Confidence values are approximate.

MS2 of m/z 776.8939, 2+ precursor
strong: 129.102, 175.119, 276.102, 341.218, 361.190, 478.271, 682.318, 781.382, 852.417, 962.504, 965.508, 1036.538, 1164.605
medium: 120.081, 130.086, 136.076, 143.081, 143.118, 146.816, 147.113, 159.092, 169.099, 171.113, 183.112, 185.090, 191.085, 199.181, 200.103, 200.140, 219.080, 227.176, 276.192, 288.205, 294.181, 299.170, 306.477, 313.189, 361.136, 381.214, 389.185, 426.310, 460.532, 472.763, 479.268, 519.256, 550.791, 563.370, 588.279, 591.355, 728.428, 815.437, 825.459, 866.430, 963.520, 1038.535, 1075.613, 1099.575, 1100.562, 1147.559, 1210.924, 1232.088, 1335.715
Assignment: SMGIQAIAVYSAADR
ID confidence: firm
Calculated mass: 1551.7715 Da
Mass error: +1.1 ppm
Explained intensity: 51%
Bonds covered: 11 of 14
Termini: one end was not made by the enzyme
Assigned peaks:
852.417 y8
1036.538 y10
276.102 b3
965.508 y9
175.119 y1
781.382 y7
1164.605 y11
682.318 y6
361.190 y3
143.118 int(GI-CO)
219.080 b2
136.076 Imm-Y
191.085 a2
389.185 b4
171.113 int(GI)
519.256 y5
1147.559 y11-NH3
143.081 int(AA)
588.279 b6
299.170 int(GIQ)
200.103 int(QA)
313.189 int(IQA)

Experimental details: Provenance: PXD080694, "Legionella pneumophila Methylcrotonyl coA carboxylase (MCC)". Species in the dataset: Legionella pneumophila subsp. pneumophila and Legionella pneumophila subsp. pneumophila str. Philadelphia 1. Endogenous methylcrotonyl-CoA carboxylase from Legionella pneumophila was purified by affinity chromatography and resolved by SDS-PAGE. Excised gel bands were analysed by mass spectrometry to confirm the protein components identified in the cryo-EM structure. The sample: strain: Philadelphia 1 (ATCC 33152); extract: StrepXT affinity purification, SDS-PAGE gel band. Proteins were proteolysed with trypsin. Note that the instrument was Orbitrap Exploris 240.